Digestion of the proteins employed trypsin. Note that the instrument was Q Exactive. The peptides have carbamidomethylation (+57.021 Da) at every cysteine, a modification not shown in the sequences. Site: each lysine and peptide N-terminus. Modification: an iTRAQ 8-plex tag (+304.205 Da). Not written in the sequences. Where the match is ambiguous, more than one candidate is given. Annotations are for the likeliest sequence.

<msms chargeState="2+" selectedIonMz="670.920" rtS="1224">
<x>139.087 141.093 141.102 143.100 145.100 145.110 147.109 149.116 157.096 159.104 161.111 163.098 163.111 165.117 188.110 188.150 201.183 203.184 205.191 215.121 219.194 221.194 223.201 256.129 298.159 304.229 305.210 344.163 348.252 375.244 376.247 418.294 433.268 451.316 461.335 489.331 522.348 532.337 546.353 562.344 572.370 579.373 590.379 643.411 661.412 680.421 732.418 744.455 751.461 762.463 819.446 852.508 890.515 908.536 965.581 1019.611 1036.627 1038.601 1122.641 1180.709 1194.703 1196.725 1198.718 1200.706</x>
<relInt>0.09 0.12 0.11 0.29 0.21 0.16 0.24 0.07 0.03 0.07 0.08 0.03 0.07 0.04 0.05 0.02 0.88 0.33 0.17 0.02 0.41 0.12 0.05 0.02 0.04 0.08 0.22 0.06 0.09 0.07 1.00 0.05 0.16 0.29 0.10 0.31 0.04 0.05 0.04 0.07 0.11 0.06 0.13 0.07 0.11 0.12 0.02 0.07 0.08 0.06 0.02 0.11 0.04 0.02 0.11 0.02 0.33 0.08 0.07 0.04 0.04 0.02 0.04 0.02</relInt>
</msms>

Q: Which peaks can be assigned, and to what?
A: 451.32 (y1), 522.35 (y2), 579.37 (y3), 680.42 (y4), 751.46 (y5), 852.51 (y6), 418.29 (b1), 489.33 (b2), 590.38 (b3), 661.41 (b4), 762.46 (b5), 890.52 (b7), 562.34 (y3-NH3), 572.37 (b3-H2O), 643.41 (b4-H2O), 744.46 (b5-H2O), 461.34 (a2), 305.21 (whole tag)

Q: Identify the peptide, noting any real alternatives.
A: LATATGAK (confidence 0.99)